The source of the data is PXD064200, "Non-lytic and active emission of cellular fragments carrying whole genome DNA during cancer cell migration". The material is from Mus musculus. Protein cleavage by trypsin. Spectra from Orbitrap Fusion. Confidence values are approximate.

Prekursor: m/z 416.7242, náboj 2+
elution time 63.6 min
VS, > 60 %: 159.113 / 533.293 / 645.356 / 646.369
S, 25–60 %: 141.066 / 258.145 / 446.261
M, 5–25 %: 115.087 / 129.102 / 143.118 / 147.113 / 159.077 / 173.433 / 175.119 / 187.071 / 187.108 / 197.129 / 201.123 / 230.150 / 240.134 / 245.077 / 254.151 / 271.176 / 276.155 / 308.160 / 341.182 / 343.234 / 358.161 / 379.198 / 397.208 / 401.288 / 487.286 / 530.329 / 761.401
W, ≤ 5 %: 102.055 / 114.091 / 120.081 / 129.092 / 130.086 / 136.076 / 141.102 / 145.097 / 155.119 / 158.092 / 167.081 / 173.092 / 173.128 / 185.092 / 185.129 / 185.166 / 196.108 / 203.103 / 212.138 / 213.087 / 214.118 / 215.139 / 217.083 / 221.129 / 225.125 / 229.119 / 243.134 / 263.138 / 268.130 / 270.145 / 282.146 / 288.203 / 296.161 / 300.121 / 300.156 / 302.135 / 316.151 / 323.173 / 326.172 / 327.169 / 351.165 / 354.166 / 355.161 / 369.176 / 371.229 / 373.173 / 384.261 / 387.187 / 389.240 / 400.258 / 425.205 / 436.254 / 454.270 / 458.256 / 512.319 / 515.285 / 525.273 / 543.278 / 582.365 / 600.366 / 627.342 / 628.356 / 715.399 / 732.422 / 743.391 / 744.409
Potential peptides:
- ADLSGIT[Formyl]K - 90%
Matched intensity: 32%
Bonds covered: 7 of 7
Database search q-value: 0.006
Peak labels:
m/z 147.113: y1
m/z 276.155: y2
m/z 389.240: y3
m/z 446.261: y4
m/z 533.293: y5
m/z 761.401: y7
m/z 187.071: b2
m/z 300.156: b3
m/z 387.187: b4
m/z 129.102: y1-H2O
m/z 130.086: y1-NH3
m/z 258.145: y2-H2O
m/z 371.229: y3-H2O
m/z 515.285: y5-H2O
m/z 743.391: y7-H2O
m/z 282.146: b3-H2O
m/z 369.176: b4-H2O
m/z 159.077: a2
m/z 316.151: internal DLS
m/z 373.173: internal DLSG